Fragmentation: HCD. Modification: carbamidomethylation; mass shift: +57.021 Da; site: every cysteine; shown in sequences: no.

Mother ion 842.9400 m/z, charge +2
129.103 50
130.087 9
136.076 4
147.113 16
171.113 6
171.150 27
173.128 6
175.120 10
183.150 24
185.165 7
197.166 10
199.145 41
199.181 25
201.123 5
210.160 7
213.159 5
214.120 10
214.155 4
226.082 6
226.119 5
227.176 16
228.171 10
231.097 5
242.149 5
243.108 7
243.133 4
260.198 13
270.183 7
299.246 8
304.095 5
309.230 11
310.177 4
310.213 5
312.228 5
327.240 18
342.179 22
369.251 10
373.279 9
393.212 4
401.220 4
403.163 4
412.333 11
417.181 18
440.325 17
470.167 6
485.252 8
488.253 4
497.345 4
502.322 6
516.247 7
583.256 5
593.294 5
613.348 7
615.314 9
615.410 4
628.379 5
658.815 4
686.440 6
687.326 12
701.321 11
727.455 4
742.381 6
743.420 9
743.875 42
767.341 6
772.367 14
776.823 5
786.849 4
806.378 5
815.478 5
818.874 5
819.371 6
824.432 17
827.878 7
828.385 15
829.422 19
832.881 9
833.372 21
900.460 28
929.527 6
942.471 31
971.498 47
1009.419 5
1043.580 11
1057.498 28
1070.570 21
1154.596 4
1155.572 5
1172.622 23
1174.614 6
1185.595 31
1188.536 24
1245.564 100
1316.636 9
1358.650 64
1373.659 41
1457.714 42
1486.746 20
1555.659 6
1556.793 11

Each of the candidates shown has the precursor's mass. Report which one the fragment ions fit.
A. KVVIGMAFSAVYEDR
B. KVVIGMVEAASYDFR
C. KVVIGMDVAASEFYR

Option: C; peptide: KVVIGMDVAASEFYR. Matched b and y ions by option: 12 for A, 13 for B and 16 for C.

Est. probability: 99%
Assignments: 175.120 (y1), 485.252 (y3), 701.321 (y5), 772.367 (y6), 942.471 (y8), 1057.498 (y9), 1188.536 (y10), 1245.564 (y11), 1358.650 (y12), 1457.714 (y13), 1556.793 (y14), 228.171 (b2), 327.240 (b3), 440.325 (b4), 497.345 (b5), 743.420 (b7), 210.160 (b2-18), 309.230 (b3-18), 310.213 (b3-17), 299.246 (a3), 412.333 (a4), 242.149 (internal VAA), 270.183 (internal VIG), 304.095 (internal GMD), 312.228 (internal VVI), 369.251 (internal VVIG), 401.220 (internal VIGM), 403.163 (internal GMDV), 417.181 (internal IGMD), 136.076 (Y immonium)